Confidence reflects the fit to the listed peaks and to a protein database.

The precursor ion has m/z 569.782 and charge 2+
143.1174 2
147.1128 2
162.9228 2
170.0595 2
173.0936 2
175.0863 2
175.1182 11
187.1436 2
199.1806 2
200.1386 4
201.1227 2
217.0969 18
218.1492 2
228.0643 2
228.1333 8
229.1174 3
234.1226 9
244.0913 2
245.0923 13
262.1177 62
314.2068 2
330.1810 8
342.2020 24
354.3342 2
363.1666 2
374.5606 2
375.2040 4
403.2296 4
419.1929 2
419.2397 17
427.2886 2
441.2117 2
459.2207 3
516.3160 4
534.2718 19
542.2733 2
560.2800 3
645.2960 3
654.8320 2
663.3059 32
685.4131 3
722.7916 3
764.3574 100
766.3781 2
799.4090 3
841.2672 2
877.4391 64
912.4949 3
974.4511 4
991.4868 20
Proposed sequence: FNITEDMLR
Assignment confidence: almost certain
Close rivals: none
Mods: none | Share of listed intensity explained: 75% | Measured neutral mass: 1137.549 Da
Identified fragments:
143.1174 2 unknown
147.1128 2 unknown
162.9228 2 unknown
170.0595 2 unknown
173.0936 2 unknown
175.0863 2 unknown
175.1182 11 y1
187.1436 2 unknown
199.1806 2 unknown
200.1386 4 internal NI-CO
201.1227 2 unknown
217.0969 18 unknown
218.1492 2 unknown
228.0643 2 unknown
228.1333 8 internal NI
229.1174 3 unknown
234.1226 9 a2
244.0913 2 unknown
245.0923 13 b2-NH3
262.1177 62 b2
314.2068 2 unknown
330.1810 8 unknown
342.2020 24 unknown
354.3342 2 unknown
363.1666 2 unknown
374.5606 2 unknown
375.2040 4 b3
403.2296 4 unknown
419.1929 2 unknown
419.2397 17 y3
427.2886 2 unknown
441.2117 2 unknown
459.2207 3 b4-NH3
516.3160 4 unknown
534.2718 19 y4
542.2733 2 unknown
560.2800 3 unknown
645.2960 3 y5-H2O
654.8320 2 unknown
663.3059 32 y5
685.4131 3 unknown
722.7916 3 unknown
764.3574 100 y6
766.3781 2 unknown
799.4090 3 unknown
841.2672 2 unknown
877.4391 64 y7
912.4949 3 unknown
974.4511 4 y8-NH3
991.4868 20 y8

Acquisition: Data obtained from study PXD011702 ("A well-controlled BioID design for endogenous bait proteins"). Taxonomy: Homo sapiens. HCT116 cells, doxorubicin 1 µM and biotin 50 µM for 24 h, RIPA lysis, streptavidin bead enrichment of biotinylated proteins, on-bead trypsin digestion, label-free LC-MS/MS on Q Exactive (HCD). Recorded for this sample: strain: HCT116; material: cells; treatment: doxorubicin and biotin; dose: doxorubicin 1 µM; biotin 50 µM; time: 24 h; medium: McCoy's 5A with dialyzed FBS; extract: streptavidin enrichment of biotinylated proteins. Digestion protease: trypsin. Measurements were performed with Q Exactive as the instrument. The software merged each recognised isotope cluster into one peak at charge 1.